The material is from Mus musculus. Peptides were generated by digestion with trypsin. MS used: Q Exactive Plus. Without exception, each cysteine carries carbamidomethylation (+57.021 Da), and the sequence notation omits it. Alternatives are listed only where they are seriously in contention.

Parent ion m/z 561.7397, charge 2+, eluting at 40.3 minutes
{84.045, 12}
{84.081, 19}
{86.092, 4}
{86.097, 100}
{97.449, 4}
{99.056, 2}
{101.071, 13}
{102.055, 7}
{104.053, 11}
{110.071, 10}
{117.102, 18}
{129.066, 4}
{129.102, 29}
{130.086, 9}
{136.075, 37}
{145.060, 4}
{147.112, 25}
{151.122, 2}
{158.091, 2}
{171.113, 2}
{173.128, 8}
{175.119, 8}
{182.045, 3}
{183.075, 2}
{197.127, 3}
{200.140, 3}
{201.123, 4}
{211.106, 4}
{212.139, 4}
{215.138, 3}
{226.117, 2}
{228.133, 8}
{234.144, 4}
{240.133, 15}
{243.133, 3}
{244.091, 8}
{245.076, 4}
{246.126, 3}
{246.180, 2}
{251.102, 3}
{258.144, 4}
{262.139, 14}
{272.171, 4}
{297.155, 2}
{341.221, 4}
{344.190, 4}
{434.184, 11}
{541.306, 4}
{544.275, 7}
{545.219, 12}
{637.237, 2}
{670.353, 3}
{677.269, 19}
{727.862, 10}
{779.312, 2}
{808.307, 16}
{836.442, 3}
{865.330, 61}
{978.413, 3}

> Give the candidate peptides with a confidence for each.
{"GSLGMDQGDDK": "firm"}

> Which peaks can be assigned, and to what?
147.112 -> y1, 262.139 -> y2, 434.184 -> y4, 677.269 -> y6, 808.307 -> y7, 865.330 -> y8, 978.413 -> y9, 145.060 -> b2, 258.144 -> b3, 129.102 -> y1-H2O, 130.086 -> y1-NH3, 545.219 -> y5-NH3, 240.133 -> b3-H2O, 297.155 -> b4-H2O, 171.113 -> int LG, 173.128 -> int SL-CO, 201.123 -> int SL, 244.091 -> int DQ, 84.045 -> immonium Q-NH3, 84.081 -> immonium K-NH3, 86.097 -> immonium L/I, 101.071 -> immonium Q, 104.053 -> immonium M

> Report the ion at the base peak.
Peak m/z 86.097 -> immonium L/I: the immonium ion of leucine or isoleucine.

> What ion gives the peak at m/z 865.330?
Ion: y8. m/z: 865.330. Corresponds to the last 8 residues (GMDQGDDK), charge 1+.

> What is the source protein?
Signal-induced proliferation-associated 1-like protein 1 (Sipa1l1, Q8C0T5), residues 396 to 406.

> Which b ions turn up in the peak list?
b2 and b3.